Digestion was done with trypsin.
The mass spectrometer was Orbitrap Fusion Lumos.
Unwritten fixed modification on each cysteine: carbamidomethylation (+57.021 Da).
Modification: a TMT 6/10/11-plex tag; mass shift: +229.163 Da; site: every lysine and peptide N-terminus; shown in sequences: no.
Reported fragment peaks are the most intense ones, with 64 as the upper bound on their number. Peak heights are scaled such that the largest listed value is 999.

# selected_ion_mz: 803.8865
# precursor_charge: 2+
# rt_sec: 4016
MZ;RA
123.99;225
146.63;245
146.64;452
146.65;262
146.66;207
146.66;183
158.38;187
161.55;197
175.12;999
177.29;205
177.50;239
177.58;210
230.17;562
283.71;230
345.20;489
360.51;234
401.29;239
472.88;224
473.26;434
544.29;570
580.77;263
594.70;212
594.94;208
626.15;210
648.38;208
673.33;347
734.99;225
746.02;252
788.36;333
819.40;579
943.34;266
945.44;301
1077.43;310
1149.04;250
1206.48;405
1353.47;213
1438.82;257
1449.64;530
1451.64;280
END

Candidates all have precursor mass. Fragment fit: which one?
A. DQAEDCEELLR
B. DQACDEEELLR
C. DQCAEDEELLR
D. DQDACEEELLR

Option A, DQAEDCEELLR. b and y ions matched to peaks: 10 for A, 7 for B, 6 for C and 6 for D.

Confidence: 0.99
Identified fragments:
- 175.12: y1
- 401.29: y3
- 819.40: y6
- 345.20: b1
- 473.26: b2
- 544.29: b3
- 673.33: b4
- 788.36: b5
- 1077.43: b7
- 1206.48: b8
- 230.17: cleaved tag